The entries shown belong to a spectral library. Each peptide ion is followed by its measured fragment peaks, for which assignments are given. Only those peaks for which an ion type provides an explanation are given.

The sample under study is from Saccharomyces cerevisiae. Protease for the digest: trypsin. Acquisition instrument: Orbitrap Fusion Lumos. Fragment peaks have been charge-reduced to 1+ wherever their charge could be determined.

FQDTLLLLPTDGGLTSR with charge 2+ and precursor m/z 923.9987
903.455;100(y9+) 1016.539;51(y10+)
1129.623;39(y11+) 1242.708;28(y12+)
590.326;20(y6+) 1571.870;9(y15+)
1355.790;9(y13+) 312.156;6(internal-DTL-H2O)
391.162;6(b3+) 885.441;6(y9-H2O+)
276.135;5(b2+) 443.250;4(internal-DTLL)
831.461;4(b7+) 330.167;4(internal-DTL)
705.357;4(y7+) 605.293;4(b5+)
813.458;4(b7-H2O+) 211.144;3(internal-LP)
328.224;3(internal-TLL)
Est. probability: 99%

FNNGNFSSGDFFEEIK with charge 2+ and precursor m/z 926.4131
1158.533;100(y10+) 1071.501;65(y9+)
1305.603;56(y11+) 984.469;46(y8+)
262.119;39(b2+) 812.419;36(y6+)
1476.669;30(y13+) 1419.644;22(y12+)
665.352;20(y5+) 260.197;20(y2+)
518.283;18(y4+) 371.230;14(y3-H2O+)
406.162;14(internal-FEE) 286.116;13(internal-NNG)
245.092;12(b2-NH3+) 389.240;12(y3+)
530.200;11(b5-NH3+) 277.119;11(internal-FE)
433.182;10(b4+) 677.271;10(b6-NH3+)
359.136;10(b3-NH3+) 553.230;8(internal-FFEE)
416.158;8(b4-NH3+)
Est. probability: 99%